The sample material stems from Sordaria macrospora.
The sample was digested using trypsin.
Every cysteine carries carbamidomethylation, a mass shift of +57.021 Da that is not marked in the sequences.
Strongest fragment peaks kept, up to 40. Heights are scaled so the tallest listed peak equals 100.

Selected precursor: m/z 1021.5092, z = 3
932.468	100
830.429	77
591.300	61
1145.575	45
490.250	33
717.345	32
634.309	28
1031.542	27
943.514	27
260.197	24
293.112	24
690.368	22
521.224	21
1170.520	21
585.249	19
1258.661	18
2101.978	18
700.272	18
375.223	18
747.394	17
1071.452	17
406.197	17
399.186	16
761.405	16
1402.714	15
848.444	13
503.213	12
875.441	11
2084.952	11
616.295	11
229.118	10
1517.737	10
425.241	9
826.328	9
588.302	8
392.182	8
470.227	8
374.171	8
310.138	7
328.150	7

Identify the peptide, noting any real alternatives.
EVYELLTIPTEAADDGSLNVGNAVTN(+0.98)DLK
Probability: 0.99
Alternatives: none close

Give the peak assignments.
229.118: b2
260.197: y2
293.112: internal-YE
310.138: internal-PTE-H2O
328.150: internal-PTE
374.171: b3-H2O
375.223: y3
392.182: b3
399.186: internal-PTEA
406.197: internal-YEL
470.227: internal-PTEAA
490.250: y4
503.213: b4-H2O
521.224: b4
585.249: internal-PTEAAD
591.300: y5
616.295: b5-H2O
634.309: b5
690.368: y6
747.394: b6
761.405: y7
830.429: b7-H2O
848.444: b7
875.441: y8
932.468: y9
943.514: b8-H2O
1031.542: y10
1145.575: y11
1258.661: y12
1402.714: y14
1517.737: y15
2084.952: y21-NH3
2101.978: y21

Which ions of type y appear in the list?
y2, y3, y4, y5, y6, y7, y8, y9, y10, y11, y12, y14, y15 and y21.

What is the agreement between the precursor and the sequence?
Expected m/z 1021.5066; deviation +2.6 ppm.

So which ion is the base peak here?
The peak at m/z 932.468 belongs to y9, i.e. the last 9 residues (GNAVTNDLK), charge 1+.